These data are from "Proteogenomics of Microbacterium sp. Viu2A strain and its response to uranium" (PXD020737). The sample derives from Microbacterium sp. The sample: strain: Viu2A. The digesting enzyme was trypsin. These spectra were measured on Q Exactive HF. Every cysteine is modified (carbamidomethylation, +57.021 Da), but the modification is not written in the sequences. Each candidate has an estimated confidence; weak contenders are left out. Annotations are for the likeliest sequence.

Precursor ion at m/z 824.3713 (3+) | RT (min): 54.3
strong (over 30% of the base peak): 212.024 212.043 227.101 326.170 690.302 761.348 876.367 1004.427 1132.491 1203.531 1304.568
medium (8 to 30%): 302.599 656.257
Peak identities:
1004.427 y9
876.367 y8
1132.491 y10
761.348 y7
326.170 internal PEV
227.101 internal PE
690.302 y6
1203.531 y11
1304.568 y12
656.257 b9-H2O
Top hit: DGGGGTASAPAPEVTAQQDAADEAER (prob. 0.90)
PTMs: none; Theoretical neutral mass: 2470.0844 Da; Precursor error: +3.1 ppm; Intensity explained: 83%; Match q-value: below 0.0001; Neutral mass: 2470.092 Da; Order not shown by the fragments: D1-V14, A21-R26